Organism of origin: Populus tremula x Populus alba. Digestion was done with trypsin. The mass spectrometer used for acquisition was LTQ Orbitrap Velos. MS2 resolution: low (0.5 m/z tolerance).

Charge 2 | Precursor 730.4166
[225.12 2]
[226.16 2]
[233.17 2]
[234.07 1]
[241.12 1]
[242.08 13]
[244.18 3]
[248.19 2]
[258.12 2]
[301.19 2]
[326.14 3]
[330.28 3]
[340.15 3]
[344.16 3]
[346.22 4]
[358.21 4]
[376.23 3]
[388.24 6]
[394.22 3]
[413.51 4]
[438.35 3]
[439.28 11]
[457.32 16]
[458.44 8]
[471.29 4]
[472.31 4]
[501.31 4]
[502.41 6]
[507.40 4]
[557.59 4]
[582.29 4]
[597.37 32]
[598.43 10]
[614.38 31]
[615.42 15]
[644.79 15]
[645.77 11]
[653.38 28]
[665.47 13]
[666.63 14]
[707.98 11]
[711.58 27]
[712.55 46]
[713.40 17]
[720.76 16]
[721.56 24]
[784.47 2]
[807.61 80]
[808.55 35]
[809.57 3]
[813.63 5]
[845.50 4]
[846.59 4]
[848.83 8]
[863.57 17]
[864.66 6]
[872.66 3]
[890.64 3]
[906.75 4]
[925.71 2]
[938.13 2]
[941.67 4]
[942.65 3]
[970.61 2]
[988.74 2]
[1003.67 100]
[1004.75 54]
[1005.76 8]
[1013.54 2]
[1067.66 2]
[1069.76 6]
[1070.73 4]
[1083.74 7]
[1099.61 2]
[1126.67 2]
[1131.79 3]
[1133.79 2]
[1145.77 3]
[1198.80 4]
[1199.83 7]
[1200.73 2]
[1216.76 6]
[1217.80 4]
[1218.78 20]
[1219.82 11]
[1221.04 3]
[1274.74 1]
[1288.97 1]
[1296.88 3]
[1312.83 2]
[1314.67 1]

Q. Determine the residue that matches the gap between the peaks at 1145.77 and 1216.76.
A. The gap amounts to 70.99; the matching residue is alanine (A) at residue mass 71.04.

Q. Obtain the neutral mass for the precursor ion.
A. The neutral mass is 1458.819 Da, from (m/z − 1.00728) × 2.

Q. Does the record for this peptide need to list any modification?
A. No.

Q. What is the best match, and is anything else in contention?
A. LQSQPVPLPGQAPK (confidence 99%)

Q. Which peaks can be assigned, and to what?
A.
- 244.18: y_2
- 597.37: y_6
- 807.61: y_8
- 906.75: y_9
- 1003.67: y_10
- 502.41: y_10++
- 1131.79: y_11
- 1218.78: y_12
- 242.08: b_2
- 457.32: b_4
- 653.38: b_6
- 863.57: b_8
- 1145.77: b_11
- 1216.76: b_12
- 225.12: b_2-NH3
- 439.28: b_4-H2O
- 845.50: b_8-H2O
- 1198.80: b_12-H2O
- 301.19: a_3
- 721.56: p-H2O++
- 598.43: y_6 iso1
- 808.55: y_8 iso1
- 864.66: b_8 iso1
- 1004.75: y_10 iso1
- 1217.80: b_12 iso1
- 1219.82: y_12 iso1

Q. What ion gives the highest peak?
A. That's y_10 at m/z 1003.67, in other words the last 10 residues (PVPLPGQAPK), charge 1+.